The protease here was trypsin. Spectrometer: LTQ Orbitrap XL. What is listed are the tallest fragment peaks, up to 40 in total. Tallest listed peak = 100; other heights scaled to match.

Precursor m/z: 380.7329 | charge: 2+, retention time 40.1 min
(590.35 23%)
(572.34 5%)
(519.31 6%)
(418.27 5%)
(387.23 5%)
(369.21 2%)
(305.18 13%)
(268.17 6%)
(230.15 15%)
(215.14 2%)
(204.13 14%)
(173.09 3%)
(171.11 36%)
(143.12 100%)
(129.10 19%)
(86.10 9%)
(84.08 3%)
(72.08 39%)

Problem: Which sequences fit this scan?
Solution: AVATLTKG
Assignment confidence: 0.95

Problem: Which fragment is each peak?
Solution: 143.12 is a_2, 72.08 is Imm-V, 171.11 is b_2, 590.35 is y_6, 230.15 is internal TK, 204.13 is y_2, 305.18 is y_3, 86.10 is Imm-L/I, 519.31 is y_5, 387.23 is internal ATLT, 572.34 is y_6-H2O, 418.27 is y_4, 84.08 is Imm-K-NH3, 173.09 is internal AT, 215.14 is internal TL

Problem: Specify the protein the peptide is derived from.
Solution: Acetylornithine aminotransferase (argD, P59319), residues 399 to 406.

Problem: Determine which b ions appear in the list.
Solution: b2.

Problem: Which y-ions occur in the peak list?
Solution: y2, y3, y4, y5 and y6.

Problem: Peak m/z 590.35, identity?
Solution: m/z 590.35 is identified as y_6, representing the last 6 residues (ATLTKG), charge 1+.